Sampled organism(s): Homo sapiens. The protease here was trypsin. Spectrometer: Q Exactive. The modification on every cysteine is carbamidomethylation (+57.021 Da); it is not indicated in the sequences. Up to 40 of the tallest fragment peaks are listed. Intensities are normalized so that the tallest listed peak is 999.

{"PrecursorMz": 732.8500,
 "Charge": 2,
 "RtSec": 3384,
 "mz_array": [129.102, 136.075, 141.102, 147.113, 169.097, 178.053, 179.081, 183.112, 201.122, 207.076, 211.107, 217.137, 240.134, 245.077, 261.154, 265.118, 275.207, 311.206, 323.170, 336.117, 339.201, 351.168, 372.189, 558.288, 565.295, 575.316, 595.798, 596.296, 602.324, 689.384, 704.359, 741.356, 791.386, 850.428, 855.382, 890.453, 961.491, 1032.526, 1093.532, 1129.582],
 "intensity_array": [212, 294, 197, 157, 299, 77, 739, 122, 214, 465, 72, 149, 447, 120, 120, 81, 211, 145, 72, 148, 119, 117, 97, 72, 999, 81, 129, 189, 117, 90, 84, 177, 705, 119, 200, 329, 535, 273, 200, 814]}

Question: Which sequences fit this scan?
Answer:
1) (+43.01)-YEPAAVSEQGDKK 85%
2) something unlisted 15%

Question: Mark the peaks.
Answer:
y1 147.113
y2 275.207
y5 575.316
y6 704.359
y7 791.386
y8 890.453
y9 961.491
y10 1032.526
y11 1129.582
y11(2+) 565.295
b1 207.076
b2 336.117
y1-H2O 129.102
y5-NH3 558.288
a1 179.081
internal PA-CO 141.102
internal PA 169.097
internal PAA 240.134
internal PAAV 339.201
Imm-Y 136.075